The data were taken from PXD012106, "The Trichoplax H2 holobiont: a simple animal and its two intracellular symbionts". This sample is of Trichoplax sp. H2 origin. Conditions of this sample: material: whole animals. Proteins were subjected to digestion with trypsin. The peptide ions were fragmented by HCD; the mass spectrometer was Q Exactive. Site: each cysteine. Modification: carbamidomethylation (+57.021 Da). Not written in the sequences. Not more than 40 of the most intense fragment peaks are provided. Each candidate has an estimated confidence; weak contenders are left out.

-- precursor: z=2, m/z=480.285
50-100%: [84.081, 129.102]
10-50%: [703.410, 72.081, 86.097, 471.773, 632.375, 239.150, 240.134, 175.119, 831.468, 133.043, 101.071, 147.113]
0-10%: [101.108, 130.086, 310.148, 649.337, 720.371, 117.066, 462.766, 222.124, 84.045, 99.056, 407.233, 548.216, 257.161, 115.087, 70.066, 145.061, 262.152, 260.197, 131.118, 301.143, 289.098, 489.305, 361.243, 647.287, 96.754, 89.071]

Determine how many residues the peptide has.
It contains 9 residues.

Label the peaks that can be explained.
175.119 (y1 +R), 262.152 (y2 +S), 632.375 (y6), 703.410 (y7 +A), 831.468 (y8 +Q), 257.161 (b2 +KQ), 407.233 (y8-H2O++), 239.150 (b2-H2O), 240.134 (b2-NH3), 101.108 (a1), 471.773 (precursor-NH3++), 84.045 (imm. Q-NH3), 84.081 (imm. K-NH3), 86.097 (imm. L/I), 101.071 (imm. Q)

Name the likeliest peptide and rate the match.
KQAGSLLSR
Estimated probability: 0.99
Likely co-fragmented peptide: GSCKDVAACQTLK, 3+, precursor 479.90. Ions: 145.061 (b2), 147.113 (y1), 260.197 (y2), 361.243 (y3), 489.305 (y4), 548.216 (b5), 647.287 (b6), 649.337 (y5), 720.371 (y6)